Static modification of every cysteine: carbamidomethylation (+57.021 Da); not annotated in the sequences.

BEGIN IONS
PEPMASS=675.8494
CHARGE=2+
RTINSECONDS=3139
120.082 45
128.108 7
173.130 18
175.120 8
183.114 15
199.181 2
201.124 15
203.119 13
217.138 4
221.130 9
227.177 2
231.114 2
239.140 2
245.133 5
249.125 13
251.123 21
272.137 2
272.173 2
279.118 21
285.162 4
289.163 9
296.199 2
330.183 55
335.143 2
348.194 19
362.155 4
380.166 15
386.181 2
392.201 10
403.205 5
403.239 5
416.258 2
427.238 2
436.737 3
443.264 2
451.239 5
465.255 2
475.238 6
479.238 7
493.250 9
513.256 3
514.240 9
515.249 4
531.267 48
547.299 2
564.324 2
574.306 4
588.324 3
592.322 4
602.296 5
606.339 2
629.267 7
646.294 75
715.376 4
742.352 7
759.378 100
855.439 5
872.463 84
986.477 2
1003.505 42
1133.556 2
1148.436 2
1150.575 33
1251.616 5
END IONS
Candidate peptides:
1) VTFMLLDQNNR (confident)
Formula: C58H95N17O18S; Mass error: +6.0 ppm; Cleavages seen: 10 of 10; From protein: TNF receptor-associated factor 1 (TRAF1, Q13077); Protein's organism: Homo sapiens; Measured neutral mass: 1349.684 Da; Stretches of unproven order: none
Peaks accounted for: 120.082 is immonium F; 173.130 is a2; 175.120 is y1; 183.114 is b2-H2O; 199.181 is LL-CO internal; 201.124 is b2; 217.138 is ML-CO internal; 221.130 is TF-CO internal; 227.177 is LL internal; 231.114 is TF-H2O internal; 245.133 is ML internal; 249.125 is TF internal; 251.123 is FM-CO internal; 272.137 is y2-NH3; 279.118 is FM internal; 289.163 is y2; 330.183 is b3-H2O; 348.194 is b3; 362.155 is TFM-H2O internal; 380.166 is TFM internal; 386.181 is y3-NH3; 392.201 is FML internal; 403.205 is y3; 436.737 is y7(2+); 451.239 is a4; 479.238 is b4; 493.250 is y8-H2O(2+); 513.256 is y4-H2O; 514.240 is y4-NH3; 531.267 is y4; 564.324 is a5; 574.306 is b5-H2O; 592.322 is b5; 629.267 is y5-NH3; 646.294 is y5; 742.352 is y6-NH3; 759.378 is y6; 855.439 is y7-NH3; 872.463 is y7; 986.477 is y8-NH3; 1003.505 is y8; 1133.556 is y9-NH3; 1150.575 is y9; 1251.616 is y10

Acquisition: This one is from Homo sapiens. The proteins were cleaved with trypsin. Peptides were fragmented with HCD.